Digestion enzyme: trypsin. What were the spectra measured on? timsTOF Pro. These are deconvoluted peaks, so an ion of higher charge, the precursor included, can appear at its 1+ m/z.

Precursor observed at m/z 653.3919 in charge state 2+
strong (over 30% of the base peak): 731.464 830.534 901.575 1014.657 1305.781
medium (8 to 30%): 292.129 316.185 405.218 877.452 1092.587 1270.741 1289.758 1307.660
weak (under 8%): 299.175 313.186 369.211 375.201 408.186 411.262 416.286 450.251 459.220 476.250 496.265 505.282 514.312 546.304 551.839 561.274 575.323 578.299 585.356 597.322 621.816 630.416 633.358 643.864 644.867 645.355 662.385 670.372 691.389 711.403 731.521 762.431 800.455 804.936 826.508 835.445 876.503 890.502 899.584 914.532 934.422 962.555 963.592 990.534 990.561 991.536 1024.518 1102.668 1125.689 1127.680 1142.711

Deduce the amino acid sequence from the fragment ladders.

With m/z 653.3919 and charge 2+, the precursor has a neutral mass of 1304.769 Da.

y fragments, read from the C-terminus, starting with one water and one proton (19.018):
y 416.286: +397.268 = an unassigned stretch
y 630.416: +214.130 = a gap consistent with L/I + T
y 731.464: +101.048 = T
y 830.534: +99.070 = V
y 901.575: +71.041 = A
y 1014.657: +113.082 = L/I
y 1142.711: +128.054 = Q
MH+ minus the last y ion: 163.07 = Y

b series | from N-terminus | start H+ (1.007):
b2 292.129: +291.122 = a gap consistent with Q + Y
b3 405.218: +113.089 = L/I
b4 476.250: +71.032 = A
b5 575.323: +99.073 = V
b 890.502: +315.179 = an unassigned stretch
b 1102.668: +212.166 = a gap consistent with L/I + V
From the last b ion to the whole peptide (MH+, less water): 185.10 = a gap consistent with A + N, or G + K, or G + Q

Partial sequence: YQLAVT<214.130><212.166><185.10>. Leu and Ile weigh the same, so both are written L.

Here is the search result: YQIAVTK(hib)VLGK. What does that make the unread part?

K(hib) weighs 214.132, for the gap of 214.130.
VL weighs 212.152, for the gap of 212.166.
GK weighs 185.116, for the gap of 185.10.
Calculated mass 1304.770 Da; observed 1304.769 Da.

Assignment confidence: high
Fragment assignments: 416.286 = y4 | 630.416 = y5 | 731.464 = y6 | 830.534 = y7 | 901.575 = y8 | 1014.657 = y9 | 1142.711 = y10 | 292.129 = b2 | 405.218 = b3 | 476.250 = b4 | 575.323 = b5 | 890.502 = b7 | 1102.668 = b9 | 551.839 = b9²⁺ | 1125.689 = y10-NH3 | 459.220 = b4-NH3 | 644.867 = p-NH3²⁺ | 1305.781 = p | 313.186 = internal QIA | 316.185 = internal TK(hib)